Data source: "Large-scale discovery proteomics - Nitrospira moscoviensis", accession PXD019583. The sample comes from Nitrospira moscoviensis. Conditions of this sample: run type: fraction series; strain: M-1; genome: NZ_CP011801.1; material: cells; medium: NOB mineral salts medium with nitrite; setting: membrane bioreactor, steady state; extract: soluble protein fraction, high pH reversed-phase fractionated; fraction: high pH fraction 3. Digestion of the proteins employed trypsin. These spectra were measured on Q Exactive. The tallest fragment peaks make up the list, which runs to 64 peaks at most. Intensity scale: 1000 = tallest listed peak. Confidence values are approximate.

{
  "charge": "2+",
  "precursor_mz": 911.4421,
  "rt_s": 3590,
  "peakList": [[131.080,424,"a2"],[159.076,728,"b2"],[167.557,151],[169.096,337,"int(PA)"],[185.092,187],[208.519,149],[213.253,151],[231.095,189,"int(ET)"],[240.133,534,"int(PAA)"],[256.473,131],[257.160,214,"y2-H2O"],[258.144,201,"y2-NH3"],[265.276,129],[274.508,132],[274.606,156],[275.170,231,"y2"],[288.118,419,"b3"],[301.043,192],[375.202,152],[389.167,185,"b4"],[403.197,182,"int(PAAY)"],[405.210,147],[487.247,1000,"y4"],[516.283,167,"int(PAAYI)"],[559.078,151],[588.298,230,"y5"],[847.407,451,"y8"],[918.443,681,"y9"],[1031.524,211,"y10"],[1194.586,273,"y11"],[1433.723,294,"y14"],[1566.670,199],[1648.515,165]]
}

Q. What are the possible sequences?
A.
* SAETPAAYIASATTPDQK: confident